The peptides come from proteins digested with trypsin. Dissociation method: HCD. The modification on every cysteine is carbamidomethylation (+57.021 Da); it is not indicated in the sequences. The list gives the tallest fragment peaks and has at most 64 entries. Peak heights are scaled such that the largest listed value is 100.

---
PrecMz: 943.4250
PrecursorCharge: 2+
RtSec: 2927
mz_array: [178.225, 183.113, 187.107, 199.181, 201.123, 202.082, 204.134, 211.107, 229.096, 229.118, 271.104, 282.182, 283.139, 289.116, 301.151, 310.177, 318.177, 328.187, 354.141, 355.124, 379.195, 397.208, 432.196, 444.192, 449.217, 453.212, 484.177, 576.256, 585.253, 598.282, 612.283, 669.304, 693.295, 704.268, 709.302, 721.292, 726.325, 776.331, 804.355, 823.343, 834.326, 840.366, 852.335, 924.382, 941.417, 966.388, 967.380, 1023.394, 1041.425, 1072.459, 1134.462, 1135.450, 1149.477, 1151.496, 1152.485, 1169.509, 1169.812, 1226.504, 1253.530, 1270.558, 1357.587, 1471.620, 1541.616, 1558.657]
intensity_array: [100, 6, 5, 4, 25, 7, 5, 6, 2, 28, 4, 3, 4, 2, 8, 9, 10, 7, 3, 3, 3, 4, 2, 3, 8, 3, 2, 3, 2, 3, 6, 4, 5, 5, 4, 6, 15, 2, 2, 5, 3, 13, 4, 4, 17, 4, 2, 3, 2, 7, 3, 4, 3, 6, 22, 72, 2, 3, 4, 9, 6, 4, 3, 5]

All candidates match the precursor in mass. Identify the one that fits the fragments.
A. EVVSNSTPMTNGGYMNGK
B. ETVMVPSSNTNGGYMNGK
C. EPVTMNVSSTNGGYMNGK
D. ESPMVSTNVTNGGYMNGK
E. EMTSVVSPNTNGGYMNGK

A: EVVSNSTPMTNGGYMNGK. Matched b and y ions per candidate: 17 for A, 8 for B, 8 for C, 8 for D and 8 for E.

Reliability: 99%
Explained peaks: 187.107 = y2-NH3, 201.123 = a2, 202.082 = internal SN, 204.134 = y2, 211.107 = b2-H2O, 229.118 = b2, 271.104 = internal SNS-H2O, 289.116 = internal SNS, 301.151 = y3-NH3, 310.177 = b3-H2O, 318.177 = y3, 328.187 = b3, 397.208 = b4-H2O, 432.196 = y4-NH3, 444.192 = internal PMTN, 449.217 = y4, 576.256 = y11-H2O^2+, 585.253 = y11^2+, 598.282 = b6-H2O, 612.283 = y5, 669.304 = y6, 709.302 = y7-NH3, 726.325 = y7, 823.343 = y8-NH3, 840.366 = y8, 924.382 = y9-NH3, 941.417 = y9, 1072.459 = y10, 1151.496 = y11-H2O, 1152.485 = y11-NH3, 1169.509 = y11, 1253.530 = y12-NH3, 1270.558 = y12, 1357.587 = y13, 1471.620 = y14, 1558.657 = y15